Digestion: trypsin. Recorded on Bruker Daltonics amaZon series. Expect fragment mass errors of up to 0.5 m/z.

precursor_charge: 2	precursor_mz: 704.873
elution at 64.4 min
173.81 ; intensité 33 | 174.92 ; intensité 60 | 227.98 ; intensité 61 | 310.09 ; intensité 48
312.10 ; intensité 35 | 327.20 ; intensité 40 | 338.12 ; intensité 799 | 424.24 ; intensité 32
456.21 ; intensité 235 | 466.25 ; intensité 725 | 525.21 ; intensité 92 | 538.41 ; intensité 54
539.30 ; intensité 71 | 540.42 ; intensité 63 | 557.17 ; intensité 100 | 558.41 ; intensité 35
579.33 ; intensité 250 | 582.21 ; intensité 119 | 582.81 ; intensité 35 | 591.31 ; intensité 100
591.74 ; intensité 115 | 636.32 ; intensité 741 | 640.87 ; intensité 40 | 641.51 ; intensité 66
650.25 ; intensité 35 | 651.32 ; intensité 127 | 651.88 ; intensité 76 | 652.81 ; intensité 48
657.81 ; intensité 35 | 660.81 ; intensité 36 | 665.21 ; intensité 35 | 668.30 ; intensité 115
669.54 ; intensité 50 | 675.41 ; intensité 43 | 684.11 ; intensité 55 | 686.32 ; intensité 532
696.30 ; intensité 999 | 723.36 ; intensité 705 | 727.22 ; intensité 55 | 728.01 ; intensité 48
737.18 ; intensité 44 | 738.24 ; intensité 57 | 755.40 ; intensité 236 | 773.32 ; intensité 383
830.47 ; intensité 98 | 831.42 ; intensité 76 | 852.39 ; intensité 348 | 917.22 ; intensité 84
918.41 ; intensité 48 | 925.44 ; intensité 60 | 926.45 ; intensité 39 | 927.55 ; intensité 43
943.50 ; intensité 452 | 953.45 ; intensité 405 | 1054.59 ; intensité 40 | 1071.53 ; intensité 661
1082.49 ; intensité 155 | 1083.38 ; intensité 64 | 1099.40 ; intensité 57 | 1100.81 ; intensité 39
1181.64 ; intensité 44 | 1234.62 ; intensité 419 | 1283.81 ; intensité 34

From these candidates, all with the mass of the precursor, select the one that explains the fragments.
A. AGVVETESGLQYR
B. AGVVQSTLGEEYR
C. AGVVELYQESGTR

The answer is A. Ion matches (b and y): 23 for A, 12 for B and 11 for C.

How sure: firm, 99%
Peaks accounted for:
696.30  parent-H2O²⁺
338.12  y2
636.32  y5
466.25  y3
723.36  y6
1071.53  b11
686.32  b7
943.50  b10
1234.62  b12
953.45  y8
773.32  b8
852.39  y7
579.33  y4
755.40  b8-H2O
456.21  b5
1082.49  y9
582.21  y10-H2O²⁺
591.74  y10²⁺
668.30  b7-H2O
557.17  b6
830.47  b9
539.30  b6-H2O
1083.38  y9 13C
227.98  b3
925.44  b10-H2O
1181.64  y10
327.20  b4
1054.59  b11-NH3
640.87  y11²⁺